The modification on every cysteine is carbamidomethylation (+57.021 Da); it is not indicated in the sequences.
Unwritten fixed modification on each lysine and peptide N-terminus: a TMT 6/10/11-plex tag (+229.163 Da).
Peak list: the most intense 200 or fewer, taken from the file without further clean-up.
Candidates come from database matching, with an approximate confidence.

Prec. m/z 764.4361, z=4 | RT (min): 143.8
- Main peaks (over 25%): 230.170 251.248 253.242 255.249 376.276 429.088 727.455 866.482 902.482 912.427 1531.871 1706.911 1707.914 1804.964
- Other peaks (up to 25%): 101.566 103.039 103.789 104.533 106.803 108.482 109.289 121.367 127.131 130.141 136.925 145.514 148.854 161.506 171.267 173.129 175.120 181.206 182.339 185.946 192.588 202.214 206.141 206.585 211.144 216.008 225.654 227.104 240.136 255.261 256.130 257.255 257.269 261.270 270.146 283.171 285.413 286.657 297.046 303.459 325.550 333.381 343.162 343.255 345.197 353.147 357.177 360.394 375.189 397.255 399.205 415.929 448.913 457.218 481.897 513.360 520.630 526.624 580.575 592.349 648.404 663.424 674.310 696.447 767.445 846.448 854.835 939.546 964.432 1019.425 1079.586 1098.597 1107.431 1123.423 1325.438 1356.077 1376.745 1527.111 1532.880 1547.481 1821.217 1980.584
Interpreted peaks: 376.276 = y1; 592.349 = y3; 1531.871 = y9; 866.482 = y11^2+; 343.255 = b1; 513.360 = b3; 727.455 = b5; 1079.586 = b9-18; 357.177 = internal-EIN; 230.170 = cleaved tag; 127.131 = reporter ion; 130.141 = reporter ion; 1532.880 = y9 isotope
Top candidate: IIGVDPEGSILAEPEEINKTDK, probability 0.90
Modified residues: only the fixed ones | Elemental formula: C127[13C]12H231N28[15N]3O44 | Mass error: +1.6 ppm | Intensity explained: 27% | Cleavages seen: 7 of 21 | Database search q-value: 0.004 | Precursor neutral mass: 3053.715 Da | Residues the ladder does not order: I2-G3, V4-D5, P6-L11, A12-E13, P14-K19, T20-D21

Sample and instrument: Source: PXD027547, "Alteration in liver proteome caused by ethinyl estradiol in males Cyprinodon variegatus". The sample comes from Cyprinodon variegatus. Sample conditions: run type: fraction series; material: liver; sex: male; TMT mix: 5 ethinyl estradiol 100 ng/L pools and 5 solvent control (DMSO) pools; time: 7 days exposure. The peptides come from proteins digested with trypsin. Acquisition instrument: LTQ Orbitrap Elite.